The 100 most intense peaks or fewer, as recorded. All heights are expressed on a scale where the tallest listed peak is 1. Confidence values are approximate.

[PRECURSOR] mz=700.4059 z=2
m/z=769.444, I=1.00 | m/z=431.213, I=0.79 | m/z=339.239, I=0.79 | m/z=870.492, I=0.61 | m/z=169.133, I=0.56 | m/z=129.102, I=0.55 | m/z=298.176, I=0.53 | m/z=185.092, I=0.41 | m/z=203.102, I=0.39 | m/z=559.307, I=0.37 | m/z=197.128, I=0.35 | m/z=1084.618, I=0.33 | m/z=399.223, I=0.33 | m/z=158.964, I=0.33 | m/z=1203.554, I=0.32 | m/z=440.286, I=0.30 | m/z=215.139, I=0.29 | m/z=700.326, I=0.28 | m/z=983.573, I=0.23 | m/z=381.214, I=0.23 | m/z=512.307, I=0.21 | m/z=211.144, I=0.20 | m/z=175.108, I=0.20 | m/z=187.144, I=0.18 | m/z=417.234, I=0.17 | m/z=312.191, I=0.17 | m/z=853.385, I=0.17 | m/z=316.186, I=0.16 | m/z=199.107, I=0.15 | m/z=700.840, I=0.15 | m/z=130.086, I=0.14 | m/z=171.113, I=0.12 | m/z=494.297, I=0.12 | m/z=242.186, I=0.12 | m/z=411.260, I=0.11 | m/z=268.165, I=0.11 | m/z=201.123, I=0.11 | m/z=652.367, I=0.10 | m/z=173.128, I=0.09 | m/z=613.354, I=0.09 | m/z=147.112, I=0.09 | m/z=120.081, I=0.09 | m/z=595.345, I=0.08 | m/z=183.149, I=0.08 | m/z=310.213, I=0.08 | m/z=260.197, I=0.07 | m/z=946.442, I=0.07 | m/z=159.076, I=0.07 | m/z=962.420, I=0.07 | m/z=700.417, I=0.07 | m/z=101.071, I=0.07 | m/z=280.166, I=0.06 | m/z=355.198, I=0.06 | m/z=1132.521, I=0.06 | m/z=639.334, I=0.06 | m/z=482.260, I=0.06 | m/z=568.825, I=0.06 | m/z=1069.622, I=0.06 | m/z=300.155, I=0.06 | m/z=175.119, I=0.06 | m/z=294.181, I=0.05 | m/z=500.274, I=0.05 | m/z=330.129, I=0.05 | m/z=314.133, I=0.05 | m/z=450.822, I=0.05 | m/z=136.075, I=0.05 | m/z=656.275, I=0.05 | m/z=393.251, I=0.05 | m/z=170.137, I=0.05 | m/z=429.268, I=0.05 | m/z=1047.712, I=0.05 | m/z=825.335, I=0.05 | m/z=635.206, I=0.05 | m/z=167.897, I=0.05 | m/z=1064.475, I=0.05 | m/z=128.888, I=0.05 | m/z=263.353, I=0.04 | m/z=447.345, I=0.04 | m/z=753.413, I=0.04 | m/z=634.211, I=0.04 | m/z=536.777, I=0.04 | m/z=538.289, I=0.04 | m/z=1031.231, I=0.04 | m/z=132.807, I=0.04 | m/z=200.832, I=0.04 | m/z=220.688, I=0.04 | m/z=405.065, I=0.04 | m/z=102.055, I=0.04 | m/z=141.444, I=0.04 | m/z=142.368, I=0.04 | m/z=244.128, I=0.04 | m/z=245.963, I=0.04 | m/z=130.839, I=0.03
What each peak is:
| m/z | ion |
|---|---|
| 431.213 | y4 |
| 559.307 | y5 +K |
| 769.444 | y7 +PL |
| 870.492 | y8 +T |
| 983.573 | y9 +L |
| 1084.618 | y10 +T |
| 203.102 | b2 +TT |
| 316.186 | b3 +L |
| 417.234 | b4 +T |
| 185.092 | b2-H2O |
| 298.176 | b3-H2O |
| 399.223 | b4-H2O |
| 512.307 | b5-H2O |
| 613.354 | b6-H2O |
| 175.108 | a2 |
| 171.113 | int(TP-CO) |
| 183.149 | int(PL-CO) |
| 187.144 | int(TL-CO) |
| 197.128 | int(TL-H2O) |
| 199.107 | int(TP) |
| 211.144 | int(PL) |
| 215.139 | int(TL) |
| 242.186 | int(LK) |
| 294.181 | int(LTP-H2O) |
| 312.191 | int(LTP) |
| 314.133 | int(PTD) |
| 339.239 | int(PLK) |
| 429.268 | int(TLTL) |
| 440.286 | int(TPLK) |
| 652.367 | int(PLKPTD) |
Proposed peptide: TTLTLTPLKPTDV
Match confidence: confident
Molecular formula: C63H110N14O21; Monoisotopic mass: 1398.7970 Da; Mass error: +0.2 ppm; Explained intensity: 60%; Bond coverage: 7 of 12; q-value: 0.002; Protein match: Uncharacterized protein (NVIE_016740, A0A060HS03); Neutral mass: 1398.797 Da; Stretches of unproven order: P7-L8, P10-V13

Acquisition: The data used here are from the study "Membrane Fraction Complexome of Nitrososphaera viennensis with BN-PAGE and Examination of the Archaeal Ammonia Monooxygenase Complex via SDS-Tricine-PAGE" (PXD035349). Organism(s): Nitrososphaera viennensis EN76. Experimental condition: strain: EN76; material: membrane fraction; medium: freshwater medium with ammonium chloride and pyruvate; setting: continuous bioreactor culture; extract: n-dodecyl-beta-D-maltoside solubilised membrane proteins, gel bands. Enzyme: trypsin. Acquisition was done on Q Exactive HF. Fragments with a clear isotope pattern were recalculated as singly charged ions.